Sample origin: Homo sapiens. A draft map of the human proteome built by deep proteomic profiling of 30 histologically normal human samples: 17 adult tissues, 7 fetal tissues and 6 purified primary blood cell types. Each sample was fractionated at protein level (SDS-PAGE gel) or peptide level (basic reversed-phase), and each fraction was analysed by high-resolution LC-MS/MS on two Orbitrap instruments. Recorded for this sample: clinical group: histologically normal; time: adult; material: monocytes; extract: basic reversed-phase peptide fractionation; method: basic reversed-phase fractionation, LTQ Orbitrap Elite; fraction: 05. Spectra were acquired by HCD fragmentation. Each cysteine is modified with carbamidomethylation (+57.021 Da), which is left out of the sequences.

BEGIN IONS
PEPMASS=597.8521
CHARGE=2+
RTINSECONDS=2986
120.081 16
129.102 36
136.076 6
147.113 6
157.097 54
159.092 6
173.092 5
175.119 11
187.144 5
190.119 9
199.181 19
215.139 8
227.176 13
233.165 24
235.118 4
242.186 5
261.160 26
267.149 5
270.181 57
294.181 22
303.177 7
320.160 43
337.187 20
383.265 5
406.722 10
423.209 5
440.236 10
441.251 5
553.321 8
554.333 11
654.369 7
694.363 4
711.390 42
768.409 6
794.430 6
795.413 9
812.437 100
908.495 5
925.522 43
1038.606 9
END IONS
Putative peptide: (carb)-LLITGTLHQR
Match confidence: secure
Lower-ranked matches: none close
Modifications: carbamylation on the N-terminus | Elemental formula: C52H91N17O15 | Theoretical neutral mass: 1193.6881 Da | Intensity explained: 69% | Bond coverage: 9 of 9 | From protein: V-type proton ATPase subunit d 1 (ATP6V0D1, P61421) | Species: Homo sapiens | Stretches of unproven order: none
Fragment annotation: 812.437 y7, 270.181 b2, 157.097 b1, 925.522 y8, 711.390 y6, 129.102 a1, 199.181 int. LI-CO, 227.176 int. LI, 175.119 y1, 440.236 y3, 406.722 y7^2+, 1038.606 y9, 795.413 y7-NH3, 553.321 y4, 215.139 int. IT, 303.177 y2, 654.369 y5, 794.430 y7-H2O, 242.186 a2, 187.144 int. IT-CO, 423.209 y3-NH3, 383.265 b3, 908.495 y8-NH3, 694.363 y6-NH3